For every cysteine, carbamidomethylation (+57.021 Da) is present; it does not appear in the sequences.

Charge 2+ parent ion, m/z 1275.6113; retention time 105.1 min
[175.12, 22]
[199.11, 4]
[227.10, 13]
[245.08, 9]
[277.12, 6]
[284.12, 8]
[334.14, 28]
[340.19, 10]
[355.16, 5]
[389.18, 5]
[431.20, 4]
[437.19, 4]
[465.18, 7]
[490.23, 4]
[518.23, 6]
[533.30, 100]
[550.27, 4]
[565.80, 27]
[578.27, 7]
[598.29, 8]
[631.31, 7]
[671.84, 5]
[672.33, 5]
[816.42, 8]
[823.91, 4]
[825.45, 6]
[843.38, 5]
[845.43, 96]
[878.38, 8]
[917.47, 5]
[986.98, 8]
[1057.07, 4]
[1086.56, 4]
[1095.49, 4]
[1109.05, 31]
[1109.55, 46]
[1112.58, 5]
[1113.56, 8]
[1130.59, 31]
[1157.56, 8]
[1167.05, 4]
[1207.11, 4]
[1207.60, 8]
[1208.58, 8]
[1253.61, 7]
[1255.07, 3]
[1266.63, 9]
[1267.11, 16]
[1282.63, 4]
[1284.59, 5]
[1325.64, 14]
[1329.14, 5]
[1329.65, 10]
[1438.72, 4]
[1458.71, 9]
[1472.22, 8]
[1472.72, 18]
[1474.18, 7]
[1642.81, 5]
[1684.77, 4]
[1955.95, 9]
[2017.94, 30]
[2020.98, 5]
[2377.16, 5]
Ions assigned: 175.12 -> y1, 533.30 -> y5, 816.42 -> y8, 917.47 -> y9, 1130.59 -> y11, 671.84 -> y13(2+), 845.43 -> y16(2+), 986.98 -> y19(2+), 1109.05 -> y21(2+), 334.14 -> b3, 465.18 -> b4, 578.27 -> b5, 1095.49 -> b10, 2017.94 -> b19, 631.31 -> y6-NH3, 1112.58 -> y11-H2O, 1113.56 -> y11-NH3, 1325.64 -> y13-NH3, 1438.72 -> y14-NH3, 1955.95 -> y19-NH3, 1157.56 -> y22-H2O(2+), 437.19 -> a4, 550.27 -> a5, 1267.11 -> precursor-NH3(2+), 199.11 -> internal TP, 284.12 -> internal PAD, 355.16 -> internal PADA, 518.23 -> internal PADAY, 1109.55 -> y21(2+) 13C
Best hit: AFDMLPADAYLPDGRTPADSATVR - 0.90
Precursor error: -5.5 ppm | Bonds covered: 11 of 23 | Species: Ruegeria pomeroyi

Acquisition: The study covers Alteromonas macleodii and Ruegeria pomeroyi DSS-3. Sample details: strain: DSS-3; material: cells; medium: acetate. The sample was digested using trypsin. Instrument used: Orbitrap Fusion.